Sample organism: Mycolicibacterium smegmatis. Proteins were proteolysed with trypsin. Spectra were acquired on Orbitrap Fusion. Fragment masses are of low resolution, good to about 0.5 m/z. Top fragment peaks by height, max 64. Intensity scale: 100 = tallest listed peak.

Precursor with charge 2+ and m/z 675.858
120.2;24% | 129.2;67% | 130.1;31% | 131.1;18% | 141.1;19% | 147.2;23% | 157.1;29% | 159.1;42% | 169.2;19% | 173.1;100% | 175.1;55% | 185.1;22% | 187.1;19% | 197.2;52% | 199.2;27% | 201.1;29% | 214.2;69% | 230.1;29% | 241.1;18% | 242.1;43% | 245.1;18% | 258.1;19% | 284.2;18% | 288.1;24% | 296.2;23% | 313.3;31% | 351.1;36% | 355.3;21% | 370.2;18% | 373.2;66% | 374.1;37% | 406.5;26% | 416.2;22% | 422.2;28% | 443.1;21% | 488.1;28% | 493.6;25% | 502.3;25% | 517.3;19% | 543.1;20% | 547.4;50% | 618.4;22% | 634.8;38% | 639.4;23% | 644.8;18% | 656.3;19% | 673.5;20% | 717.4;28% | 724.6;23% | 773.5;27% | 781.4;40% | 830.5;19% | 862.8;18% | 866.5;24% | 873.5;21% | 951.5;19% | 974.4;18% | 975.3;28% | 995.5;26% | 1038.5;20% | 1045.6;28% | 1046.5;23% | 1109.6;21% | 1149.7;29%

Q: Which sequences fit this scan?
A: QLASGLSM(ox)PVGFK (0.95)

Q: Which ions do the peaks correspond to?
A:
- y1, 147.2
- y3, 351.1
- y5, 547.4
- y7, 781.4
- y9, 951.5
- y10, 1038.5
- y11, 1109.6
- b2, 242.1
- b3, 313.3
- y1-H2O, 129.2
- b3-NH3, 296.2
- b7-H2O, 639.4
- a2, 214.2
- imm(F), 120.2

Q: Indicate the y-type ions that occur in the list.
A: y1, y3, y5, y7, y9, y10 and y11.

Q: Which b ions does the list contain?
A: b2 and b3.

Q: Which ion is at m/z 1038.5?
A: At m/z 1038.5: y10, corresponding to the last 10 residues (SGLSMPVGFK), charge 1+.

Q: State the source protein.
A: Phospho-2-dehydro-3-deoxyheptonate aldolase (MSMEI_2729, I7G0N8), residues 181 to 193.